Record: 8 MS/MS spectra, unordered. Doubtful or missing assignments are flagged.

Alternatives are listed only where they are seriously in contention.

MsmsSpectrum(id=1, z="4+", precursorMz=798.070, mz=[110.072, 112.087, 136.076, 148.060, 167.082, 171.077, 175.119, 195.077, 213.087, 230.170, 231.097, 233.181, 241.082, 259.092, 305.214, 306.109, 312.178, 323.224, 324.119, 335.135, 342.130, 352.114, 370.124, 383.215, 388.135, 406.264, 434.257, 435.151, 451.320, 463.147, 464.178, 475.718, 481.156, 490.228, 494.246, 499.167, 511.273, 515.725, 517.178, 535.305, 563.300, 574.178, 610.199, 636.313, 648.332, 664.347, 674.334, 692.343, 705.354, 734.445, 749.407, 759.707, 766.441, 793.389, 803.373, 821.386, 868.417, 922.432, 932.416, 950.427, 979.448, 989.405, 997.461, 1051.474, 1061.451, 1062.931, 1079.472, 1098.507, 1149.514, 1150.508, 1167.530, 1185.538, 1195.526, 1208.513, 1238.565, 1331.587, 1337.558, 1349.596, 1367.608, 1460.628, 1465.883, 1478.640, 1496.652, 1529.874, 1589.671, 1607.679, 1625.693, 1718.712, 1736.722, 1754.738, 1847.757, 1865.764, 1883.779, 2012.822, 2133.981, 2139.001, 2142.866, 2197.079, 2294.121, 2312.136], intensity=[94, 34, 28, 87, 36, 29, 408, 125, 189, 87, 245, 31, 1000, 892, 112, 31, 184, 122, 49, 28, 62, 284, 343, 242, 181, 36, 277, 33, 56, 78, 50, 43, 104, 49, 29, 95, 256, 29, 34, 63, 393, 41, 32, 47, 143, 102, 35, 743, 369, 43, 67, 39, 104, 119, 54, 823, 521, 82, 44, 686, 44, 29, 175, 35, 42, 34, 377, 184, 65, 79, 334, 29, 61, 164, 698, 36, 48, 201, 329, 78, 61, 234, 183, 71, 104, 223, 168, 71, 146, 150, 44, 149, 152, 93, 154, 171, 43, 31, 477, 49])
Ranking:
  [+304.2071]-EEEEEEEEEEEEAS[+79.9663]TEYGHQAHR [very high]
Mods: a TMTpro tag on the N-terminus and phosphorylation on S14
Chemical formula: C120[13C]7H187N32[15N]2O60P
Bonds covered: 17 of 22
Protein match: Sarcoplasmic reticulum histidine-rich calcium-binding protein (HRC, P23327)
Position in protein: 193-215
Observed mass: 3188.251 Da
Cleavage: one end was not made by the enzyme
Ions assigned: 110.072 immonium H, 112.087 immonium R-NH3, 136.076 immonium Y, 175.119 y(1)+, 213.087 internal TE-H2O, 231.097 internal TE, 241.082 internal EE-H2O, 259.092 internal EE, 305.214 tag ion, 312.178 y(2)+, 370.124 internal EEE-H2O, 383.215 y(3)+, 388.135 internal EEE, 406.264 a(1)+, 434.257 b(1)+, 490.228 y(8)-H2O++, 494.246 y(4)-NH3+, 511.273 y(4)+, 517.178 internal EEEE, 535.305 a(2)+, 563.300 b(2)+, 648.332 y(5)+, 664.347 a(3)+, 674.334 b(3)-H2O+, 692.343 b(3)+, 705.354 y(6)+, 793.389 a(4)+, 803.373 b(4)-H2O+, 821.386 b(4)+, 868.417 y(7)+, 922.432 a(5)+, 932.416 b(5)-H2O+, 950.427 b(5)+, 979.448 y(8)-H2O+, 997.461 y(8)+, 1051.474 a(6)+, 1061.451 b(6)-H2O+, 1079.472 b(6)+, 1098.507 y(9)+, 1167.530 y(10)-H3PO4+, 1208.513 b(7)+, 1238.565 y(11)-H3PO4+, 1337.558 b(8)+, 1367.608 y(12)-H3PO4+, 1496.652 y(13)-H3PO4+, 1625.693 y(14)-H3PO4+, 1754.738 y(15)-H3PO4+, 1883.779 y(16)-H3PO4+, 2012.822 y(17)-H3PO4+

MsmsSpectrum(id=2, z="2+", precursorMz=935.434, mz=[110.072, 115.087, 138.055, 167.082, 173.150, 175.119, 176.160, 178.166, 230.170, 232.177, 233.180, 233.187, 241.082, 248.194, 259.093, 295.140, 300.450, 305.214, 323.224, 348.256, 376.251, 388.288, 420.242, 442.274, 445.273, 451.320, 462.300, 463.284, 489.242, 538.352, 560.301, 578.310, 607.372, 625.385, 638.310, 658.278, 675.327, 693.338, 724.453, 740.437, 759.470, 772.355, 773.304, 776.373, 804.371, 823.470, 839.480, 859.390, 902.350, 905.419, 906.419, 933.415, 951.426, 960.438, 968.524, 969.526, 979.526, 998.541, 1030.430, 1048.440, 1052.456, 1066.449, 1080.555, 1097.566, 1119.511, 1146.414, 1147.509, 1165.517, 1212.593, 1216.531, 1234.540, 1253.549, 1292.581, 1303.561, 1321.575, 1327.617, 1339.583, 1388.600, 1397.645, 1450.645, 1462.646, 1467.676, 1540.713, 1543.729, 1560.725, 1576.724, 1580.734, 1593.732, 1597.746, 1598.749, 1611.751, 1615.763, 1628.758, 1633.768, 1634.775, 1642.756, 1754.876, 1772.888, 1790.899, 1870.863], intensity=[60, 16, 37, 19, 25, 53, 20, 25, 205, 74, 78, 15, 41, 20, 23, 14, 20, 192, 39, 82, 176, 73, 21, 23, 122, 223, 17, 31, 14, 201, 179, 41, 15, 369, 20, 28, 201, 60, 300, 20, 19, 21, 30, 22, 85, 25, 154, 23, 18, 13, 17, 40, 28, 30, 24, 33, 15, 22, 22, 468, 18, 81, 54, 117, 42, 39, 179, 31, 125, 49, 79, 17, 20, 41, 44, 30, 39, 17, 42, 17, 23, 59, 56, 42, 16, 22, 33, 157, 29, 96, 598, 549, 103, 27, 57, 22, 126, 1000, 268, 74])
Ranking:
  [+304.2071]-AS[+79.9663]DDEEDVSSK[+304.2071] [very high]
Mods: a TMTpro tag on the N-terminus, phosphorylation on S2 and a TMTpro tag on K11
Chemical formula: C61[13C]14H123N14[15N]4O34P
Bonds covered: 10 of 10
Protein match: Nexilin (NEXN, Q0ZGT2)
Position in protein: 79-89
Observed mass: 1868.853 Da
Cleavage: one end was not made by the enzyme
Ions assigned: 305.214 tag ion, 348.256 a(1)+, 376.251 b(1)+, 420.242 y(5)++, 445.273 b(2)-H3PO4+, 451.320 y(1)+, 538.352 y(2)+, 560.301 b(3)-H3PO4+, 607.372 y(3)-H2O+, 625.385 y(3)+, 658.278 b(3)+, 675.327 b(4)-H3PO4+, 724.453 y(4)+, 773.304 b(4)+, 804.371 b(5)-H3PO4+, 839.480 y(5)+, 902.350 b(5)+, 933.415 b(6)-H3PO4+, 968.524 y(6)+, 1048.440 b(7)-H3PO4+, 1097.566 y(7)+, 1146.414 b(7)+, 1147.509 b(8)-H3PO4+, 1212.593 y(8)+, 1234.540 b(9)-H3PO4+, 1321.575 b(10)-H3PO4+, 1327.617 y(9)+

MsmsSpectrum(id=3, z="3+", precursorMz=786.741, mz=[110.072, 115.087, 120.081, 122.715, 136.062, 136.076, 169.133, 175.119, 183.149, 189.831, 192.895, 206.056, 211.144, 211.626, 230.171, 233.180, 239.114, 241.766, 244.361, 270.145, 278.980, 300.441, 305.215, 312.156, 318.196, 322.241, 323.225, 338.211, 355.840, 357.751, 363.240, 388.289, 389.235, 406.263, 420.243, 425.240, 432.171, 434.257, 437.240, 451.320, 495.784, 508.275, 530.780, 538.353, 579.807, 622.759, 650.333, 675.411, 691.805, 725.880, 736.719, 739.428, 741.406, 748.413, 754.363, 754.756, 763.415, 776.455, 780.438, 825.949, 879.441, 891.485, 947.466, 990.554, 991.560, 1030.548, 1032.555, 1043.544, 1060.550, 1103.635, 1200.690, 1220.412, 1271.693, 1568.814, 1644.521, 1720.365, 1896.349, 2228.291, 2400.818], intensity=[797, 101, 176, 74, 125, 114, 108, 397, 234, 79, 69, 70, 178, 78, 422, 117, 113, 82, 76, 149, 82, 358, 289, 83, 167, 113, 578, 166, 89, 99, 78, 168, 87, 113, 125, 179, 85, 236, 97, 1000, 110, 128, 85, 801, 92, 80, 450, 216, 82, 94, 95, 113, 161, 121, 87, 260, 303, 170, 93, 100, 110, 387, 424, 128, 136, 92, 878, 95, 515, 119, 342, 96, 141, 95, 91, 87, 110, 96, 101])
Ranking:
  [+304.2071]-ET[+79.9663]N[+0.9840]LDSLPLVDTHSK[+304.2071] [high]
Mods: a TMTpro tag on the N-terminus, phosphorylation on T2, deamidation on N3 and a TMTpro tag on K15
Chemical formula: C87[13C]14H167N20[15N]4O37P
Bonds covered: 9 of 14
Protein match: Vimentin (VIM, P08670)
Position in protein: 425-439
Observed mass: 2357.201 Da
Ions assigned: 110.072 immonium H, 305.215 tag ion, 338.211 y(3)++, 406.263 a(1)+, 425.240 internal PLVD, 434.257 b(1)+, 437.240 y(5)-H2O++, 451.320 y(1)+, 495.784 y(6)++, 538.353 y(2)+, 675.411 y(3)+, 776.455 y(4)+, 891.485 y(5)+, 947.466 b(6)-H3PO4+, 990.554 y(6)+, 991.560 y(6)+ isotope, 1060.550 b(7)-H3PO4+, 1103.635 y(7)+, 1200.690 y(8)+

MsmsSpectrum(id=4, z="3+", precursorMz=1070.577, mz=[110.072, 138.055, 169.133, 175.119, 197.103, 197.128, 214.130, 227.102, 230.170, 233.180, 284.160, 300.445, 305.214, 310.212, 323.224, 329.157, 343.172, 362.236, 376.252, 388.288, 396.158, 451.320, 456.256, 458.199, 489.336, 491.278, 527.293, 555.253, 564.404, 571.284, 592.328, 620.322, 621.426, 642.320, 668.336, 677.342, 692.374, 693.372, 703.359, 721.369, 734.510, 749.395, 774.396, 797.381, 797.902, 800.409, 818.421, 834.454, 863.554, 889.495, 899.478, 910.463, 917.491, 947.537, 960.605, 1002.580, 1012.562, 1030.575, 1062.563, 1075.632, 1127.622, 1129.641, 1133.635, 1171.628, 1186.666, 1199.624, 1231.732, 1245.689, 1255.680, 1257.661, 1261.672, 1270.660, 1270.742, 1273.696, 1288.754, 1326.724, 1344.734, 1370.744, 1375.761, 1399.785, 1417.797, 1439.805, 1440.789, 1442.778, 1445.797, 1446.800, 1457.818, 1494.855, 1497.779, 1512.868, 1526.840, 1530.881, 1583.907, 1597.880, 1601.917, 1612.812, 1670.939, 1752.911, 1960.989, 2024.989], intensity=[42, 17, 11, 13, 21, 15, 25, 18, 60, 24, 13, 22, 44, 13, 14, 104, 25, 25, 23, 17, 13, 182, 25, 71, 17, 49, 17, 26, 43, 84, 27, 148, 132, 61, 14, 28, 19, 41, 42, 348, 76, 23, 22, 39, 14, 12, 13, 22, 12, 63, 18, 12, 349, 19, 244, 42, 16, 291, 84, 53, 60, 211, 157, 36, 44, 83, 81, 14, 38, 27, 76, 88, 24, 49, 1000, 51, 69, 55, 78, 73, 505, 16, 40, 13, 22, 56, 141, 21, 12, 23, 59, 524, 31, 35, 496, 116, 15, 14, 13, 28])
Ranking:
  [+304.2071]-GEETPVIVGSALC[+45.9877]ALEGRDPELGLK[+304.2071] via the M+2 peak [high]
Protein match: Elongation factor Tu, mitochondrial (TUFM, P49411)
Position in protein: 213-237
Observed mass: 3208.709 Da (M+2 peak)
Ions assigned: 169.133 internal PV-CO, 197.128 internal PV, 214.130 internal GR, 227.102 internal PE, 305.214 tag ion, 310.212 internal PVI, 329.157 internal GRD, 343.172 internal EGR, 362.236 b(1)+, 451.320 y(1)+, 456.256 internal LEGR, 458.199 internal EGRD, 491.278 b(2)+, 564.404 y(2)+, 592.328 a(3)+, 620.322 b(3)+, 621.426 y(3)+, 693.372 a(4)+, 703.359 b(4)-H2O+, 721.369 b(4)+, 734.510 y(4)+, 800.409 b(5)-H2O+, 818.421 b(5)+, 863.554 y(5)+, 889.495 a(6)+, 899.478 b(6)-H2O+, 917.491 b(6)+, 960.605 y(6)+, 1002.580 a(7)+, 1012.562 b(7)-H2O+, 1030.575 b(7)+, 1075.632 y(7)+, 1129.641 b(8)+, 1186.666 b(9)+, 1231.732 y(8)+, 1255.680 b(10)-H2O+, 1270.742 y(9)-H2O+, 1273.696 b(10)+, 1288.754 y(9)+, 1326.724 b(11)-H2O+, 1344.734 b(11)+, 1399.785 y(10)-H2O+, 1417.797 y(10)+, 1439.805 b(12)-H2O+, 1457.818 b(12)+, 1512.868 y(11)-H2O+, 1530.881 y(11)+, 1583.907 y(12)-H2O+, 1601.917 y(12)+

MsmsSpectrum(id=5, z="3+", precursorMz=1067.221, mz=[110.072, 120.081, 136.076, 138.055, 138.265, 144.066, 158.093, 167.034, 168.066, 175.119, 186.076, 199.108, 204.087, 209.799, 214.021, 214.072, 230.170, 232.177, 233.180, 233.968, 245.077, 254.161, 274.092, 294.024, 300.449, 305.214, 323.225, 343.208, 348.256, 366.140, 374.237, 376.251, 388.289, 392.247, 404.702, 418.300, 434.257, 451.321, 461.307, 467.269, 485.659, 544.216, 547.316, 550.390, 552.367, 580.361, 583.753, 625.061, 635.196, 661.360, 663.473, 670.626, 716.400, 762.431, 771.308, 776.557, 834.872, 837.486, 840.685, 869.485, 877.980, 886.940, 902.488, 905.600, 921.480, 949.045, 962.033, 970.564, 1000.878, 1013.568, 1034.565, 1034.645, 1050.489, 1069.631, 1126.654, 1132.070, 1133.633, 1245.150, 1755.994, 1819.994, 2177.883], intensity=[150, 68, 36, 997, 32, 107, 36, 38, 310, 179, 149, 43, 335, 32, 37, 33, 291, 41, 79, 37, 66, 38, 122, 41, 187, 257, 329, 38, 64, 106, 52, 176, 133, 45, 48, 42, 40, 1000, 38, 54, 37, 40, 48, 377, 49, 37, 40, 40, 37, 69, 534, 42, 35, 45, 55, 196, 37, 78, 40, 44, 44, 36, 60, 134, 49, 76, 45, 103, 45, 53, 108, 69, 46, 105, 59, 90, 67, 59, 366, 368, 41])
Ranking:
  [+304.2071]-AGNNM[+15.9949]LLVGVHGPRT[+79.9663]PC[+45.9877]EEILVK[+304.2071] via the M+2 peak [high]
Protein match: Filamin-A (FLNA, P21333)
Position in protein: 2585-2607
Observed mass: 3198.641 Da (M+2 peak)
Ions assigned: 110.072 immonium H, 305.214 tag ion, 348.256 a(1)+, 376.251 b(1)+, 451.321 y(1)+, 547.316 b(3)+, 550.390 y(2)+, 661.360 b(4)+, 663.473 y(3)+, 776.557 y(4)+, 905.600 y(5)+, 921.480 b(6)+, 970.564 b(7)-CH4SO+, 1034.565 b(7)+, 1034.645 y(6)+, 1069.631 b(8)-CH4SO+, 1126.654 b(9)-CH4SO+, 1133.633 b(8)+, 1819.994 b(15)-H3PO4+

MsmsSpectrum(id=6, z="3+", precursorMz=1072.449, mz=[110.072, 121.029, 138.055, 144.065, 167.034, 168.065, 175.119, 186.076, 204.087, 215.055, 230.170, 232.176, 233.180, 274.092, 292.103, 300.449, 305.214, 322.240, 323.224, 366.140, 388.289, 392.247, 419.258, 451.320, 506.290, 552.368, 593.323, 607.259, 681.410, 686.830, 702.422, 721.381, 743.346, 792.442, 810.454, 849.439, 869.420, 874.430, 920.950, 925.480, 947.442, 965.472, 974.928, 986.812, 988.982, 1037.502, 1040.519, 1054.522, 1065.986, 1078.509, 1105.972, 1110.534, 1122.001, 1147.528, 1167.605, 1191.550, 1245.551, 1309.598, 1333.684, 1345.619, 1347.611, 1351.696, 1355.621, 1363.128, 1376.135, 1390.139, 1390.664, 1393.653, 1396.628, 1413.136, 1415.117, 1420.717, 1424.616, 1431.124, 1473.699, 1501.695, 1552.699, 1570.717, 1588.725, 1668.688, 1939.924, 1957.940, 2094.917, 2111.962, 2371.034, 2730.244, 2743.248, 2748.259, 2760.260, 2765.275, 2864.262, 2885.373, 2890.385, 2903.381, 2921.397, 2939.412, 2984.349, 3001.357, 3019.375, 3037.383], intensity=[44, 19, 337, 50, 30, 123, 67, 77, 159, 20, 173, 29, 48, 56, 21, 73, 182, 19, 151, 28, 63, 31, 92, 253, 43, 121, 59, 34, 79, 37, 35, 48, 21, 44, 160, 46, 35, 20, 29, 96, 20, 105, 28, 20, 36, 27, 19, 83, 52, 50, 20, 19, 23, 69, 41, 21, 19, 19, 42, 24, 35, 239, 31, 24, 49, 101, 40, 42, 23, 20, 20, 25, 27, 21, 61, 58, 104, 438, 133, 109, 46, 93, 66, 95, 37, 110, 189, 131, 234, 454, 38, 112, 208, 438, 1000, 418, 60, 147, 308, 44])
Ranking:
  [+304.2071]-NSSQQDNS[+79.9663]S[+79.9663]RES[+79.9663]PSLEDEETK[+304.2071] [moderate]
  [+304.2071]-NSSQQDNS[+79.9663]SRES[+79.9663]PS[+79.9663]LEDEETK[+304.2071] [very low]
The site of the modification is ambiguous.
Protein match: Remodeling and spacing factor 1 (RSF1, Q96T23)
Position in protein: 216-236
Observed mass: 3214.325 Da
Ions assigned for the leading candidate: 305.214 tag ion, 419.258 b(1)+, 451.320 y(1)+, 506.290 b(2)+, 552.368 y(2)+, 593.323 b(3)+, 681.410 y(3)+, 721.381 b(4)+, 792.442 y(4)-H2O+, 810.454 y(4)+, 849.439 b(5)+, 925.480 y(5)+, 947.442 b(6)-NH3+, 1037.502 y(6)-NH3+, 1054.522 y(6)+, 1078.509 b(7)+, 1147.528 b(8)-H3PO4+, 1167.605 y(7)+, 1333.684 y(9)-H2O+, 1351.696 y(9)+, 1420.717 y(10)-H3PO4+

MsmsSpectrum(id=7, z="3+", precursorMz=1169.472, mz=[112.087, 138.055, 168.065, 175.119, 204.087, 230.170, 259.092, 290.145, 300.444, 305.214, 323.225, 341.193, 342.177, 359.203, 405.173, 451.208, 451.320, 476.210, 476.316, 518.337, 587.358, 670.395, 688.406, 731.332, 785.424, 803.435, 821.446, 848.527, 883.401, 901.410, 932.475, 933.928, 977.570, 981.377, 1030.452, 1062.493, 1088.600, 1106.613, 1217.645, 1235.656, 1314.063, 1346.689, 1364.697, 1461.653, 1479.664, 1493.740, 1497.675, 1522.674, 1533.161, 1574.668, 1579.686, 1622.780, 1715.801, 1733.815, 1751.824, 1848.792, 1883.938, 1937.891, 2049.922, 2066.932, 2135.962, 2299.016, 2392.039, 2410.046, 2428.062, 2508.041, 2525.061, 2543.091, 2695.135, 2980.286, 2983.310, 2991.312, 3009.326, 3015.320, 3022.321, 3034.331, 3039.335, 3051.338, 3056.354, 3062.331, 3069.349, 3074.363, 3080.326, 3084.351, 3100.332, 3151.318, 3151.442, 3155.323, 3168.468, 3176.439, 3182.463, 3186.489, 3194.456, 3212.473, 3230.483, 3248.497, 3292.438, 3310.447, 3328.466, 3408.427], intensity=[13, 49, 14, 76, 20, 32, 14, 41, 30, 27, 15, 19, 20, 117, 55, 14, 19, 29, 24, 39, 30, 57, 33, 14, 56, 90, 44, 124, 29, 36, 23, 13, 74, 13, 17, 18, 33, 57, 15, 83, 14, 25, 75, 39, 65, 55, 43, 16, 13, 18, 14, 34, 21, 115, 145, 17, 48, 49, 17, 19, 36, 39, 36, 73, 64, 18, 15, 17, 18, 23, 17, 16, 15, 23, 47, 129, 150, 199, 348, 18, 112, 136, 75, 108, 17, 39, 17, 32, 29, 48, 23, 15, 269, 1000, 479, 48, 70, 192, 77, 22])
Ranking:
  [+304.2071]-GRS[+79.9663]TDEY[+79.9663]S[+79.9663]EADEEEEEEEGK[+304.2071]PSR [moderate]
  [+304.2071]-GRST[+79.9663]DEY[+79.9663]S[+79.9663]EADEEEEEEEGK[+304.2071]PSR [very low]
The site of the modification is ambiguous.
Protein match: Remodeling and spacing factor 1 (RSF1, Q96T23)
Position in protein: 1275-1297
Observed mass: 3505.394 Da
Ions assigned for the leading candidate: 112.087 immonium R-NH3, 175.119 y(1)+, 305.214 tag ion, 341.193 y(3)-H2O+, 342.177 y(3)-NH3+, 359.203 y(3)+, 451.208 b(5)++, 518.337 b(2)+, 587.358 b(3)-H3PO4+, 688.406 b(4)-H3PO4+, 803.435 b(5)-H3PO4+, 848.527 y(5)+, 883.401 b(5)-H2O+, 901.410 b(5)+, 932.475 b(6)-H3PO4+, 933.928 y(13)++, 977.570 y(6)+, 1030.452 b(6)+, 1088.600 y(7)-H2O+, 1106.613 y(7)+, 1217.645 y(8)-H2O+, 1235.656 y(8)+, 1346.689 y(9)-H2O+, 1364.697 y(9)+, 1493.740 y(10)+, 1622.780 y(11)+, 1733.815 y(12)-H2O+, 1751.824 y(12)+, 1937.891 y(14)+, 2049.922 y(15)-NH3+, 2066.932 y(15)+, 2135.962 y(16)-H3PO4+, 2508.041 y(18)-H3PO4+

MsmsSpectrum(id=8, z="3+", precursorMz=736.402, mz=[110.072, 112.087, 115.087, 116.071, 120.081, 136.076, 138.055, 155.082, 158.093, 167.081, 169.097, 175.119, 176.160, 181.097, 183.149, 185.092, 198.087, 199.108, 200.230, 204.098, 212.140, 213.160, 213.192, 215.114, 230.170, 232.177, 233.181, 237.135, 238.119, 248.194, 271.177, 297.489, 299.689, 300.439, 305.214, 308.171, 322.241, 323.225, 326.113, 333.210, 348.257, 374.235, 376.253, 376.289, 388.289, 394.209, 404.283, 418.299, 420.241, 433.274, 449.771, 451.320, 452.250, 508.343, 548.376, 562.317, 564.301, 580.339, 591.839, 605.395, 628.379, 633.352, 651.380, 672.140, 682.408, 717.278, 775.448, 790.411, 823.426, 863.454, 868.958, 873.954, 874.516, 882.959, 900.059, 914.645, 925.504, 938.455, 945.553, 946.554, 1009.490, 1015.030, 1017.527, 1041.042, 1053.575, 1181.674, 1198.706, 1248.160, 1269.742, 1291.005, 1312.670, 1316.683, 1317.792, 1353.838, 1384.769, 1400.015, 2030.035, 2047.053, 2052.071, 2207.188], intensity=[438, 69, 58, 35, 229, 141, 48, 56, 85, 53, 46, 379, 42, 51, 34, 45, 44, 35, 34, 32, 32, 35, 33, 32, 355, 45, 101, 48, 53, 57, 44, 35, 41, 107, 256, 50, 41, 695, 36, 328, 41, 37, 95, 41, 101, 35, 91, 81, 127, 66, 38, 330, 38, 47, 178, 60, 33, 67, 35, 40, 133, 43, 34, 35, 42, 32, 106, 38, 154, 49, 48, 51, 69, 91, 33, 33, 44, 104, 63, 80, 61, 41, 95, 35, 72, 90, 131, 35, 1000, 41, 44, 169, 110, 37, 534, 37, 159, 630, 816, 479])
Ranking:
  [+304.2071]-AGFAGDDAPRAVFPSIVGR [very high]
Mods: a TMTpro tag on the N-terminus
Chemical formula: C93[13C]7H156N26[15N]2O28
Bonds covered: 12 of 18
Observed mass: 2206.184 Da
Ions assigned: 112.087 immonium R-NH3, 120.081 immonium F, 158.093 y(1)-NH3+, 175.119 y(1)+, 215.114 y(2)-NH3+, 305.214 tag ion, 348.257 a(1)+, 376.253 b(1)+, 433.274 b(2)+, 580.339 b(3)+, 628.379 y(6)+, 651.380 b(4)+, 775.448 y(7)+, 790.411 b(13)++, 823.426 b(6)+, 874.516 y(8)+, 938.455 b(7)+, 945.553 y(9)+, 1009.490 b(8)+, 1181.674 y(11)-NH3+, 1198.706 y(11)+, 1269.742 y(12)+, 1384.769 y(13)+, 2207.188 p+

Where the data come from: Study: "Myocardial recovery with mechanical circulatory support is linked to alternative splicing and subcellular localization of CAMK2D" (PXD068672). Sample: Homo sapiens. SP3 digestion with Lys-C/trypsin, serial TiO2 then Fe-NTA phosphopeptide enrichment, TMTpro labelling, high-pH reversed-phase fractionation into 12 fractions, nanoLC C18 on Q Exactive HF-X, MS2 by HCD. Peptides were generated by digestion with trypsin. These spectra were measured on Q Exactive HF-X. Fragment m/z values are singly charged equivalents where a charge could be assigned, and as recorded otherwise.